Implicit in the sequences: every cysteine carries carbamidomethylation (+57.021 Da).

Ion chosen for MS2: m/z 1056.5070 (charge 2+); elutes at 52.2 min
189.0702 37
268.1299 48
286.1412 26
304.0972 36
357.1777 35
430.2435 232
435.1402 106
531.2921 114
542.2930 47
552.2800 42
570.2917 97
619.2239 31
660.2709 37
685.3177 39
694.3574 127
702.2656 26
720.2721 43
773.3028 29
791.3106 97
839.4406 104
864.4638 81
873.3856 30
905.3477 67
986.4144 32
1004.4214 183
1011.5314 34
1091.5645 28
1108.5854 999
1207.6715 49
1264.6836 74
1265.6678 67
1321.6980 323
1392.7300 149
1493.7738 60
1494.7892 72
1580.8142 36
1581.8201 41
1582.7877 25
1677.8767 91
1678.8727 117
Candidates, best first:
#1 MGMDPSTAGGVPFGLYTPASR (99%)
Error: +8.4 ppm
Bond coverage: 14 of 20
Protein: E3 ubiquitin-protein ligase ZNRF1 (ZNRF1, Q8ND25)
Protein positions: 57-77
Protein's organism: Homo sapiens
Residues the ladder does not order: M1-G2, M3-D4, G14-L15, P18-R21
Interpreted peaks:
189.0702 37 b(2)
268.1299 48 PST-H2O internal
286.1412 26 PST internal
304.0972 36 GMD internal
357.1777 35 PSTA internal
430.2435 232 y(4)
435.1402 106 b(4)
531.2921 114 y(5)
542.2930 47 unknown
552.2800 42 unknown
570.2917 97 unknown
619.2239 31 b(6)
660.2709 37 unknown
685.3177 39 unknown
694.3574 127 y(6)
702.2656 26 b(7)-H2O
720.2721 43 b(7)
773.3028 29 b(8)-H2O
791.3106 97 b(8)
839.4406 104 y(17)++
864.4638 81 y(8)
873.3856 30 unknown
905.3477 67 b(10)
986.4144 32 b(11)-H2O
1004.4214 183 b(11)
1011.5314 34 y(9)
1091.5645 28 y(10)-NH3
1108.5854 999 y(10)
1207.6715 49 unknown
1264.6836 74 y(12)
1265.6678 67 unknown
1321.6980 323 y(13)
1392.7300 149 y(14)
1493.7738 60 y(15)
1494.7892 72 y(15) isotope
1580.8142 36 y(16)
1581.8201 41 y(16) isotope
1582.7877 25 unknown
1677.8767 91 y(17)
1678.8727 117 y(17) isotope

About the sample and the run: Sample from Homo sapiens. Precursor fragmentation: HCD.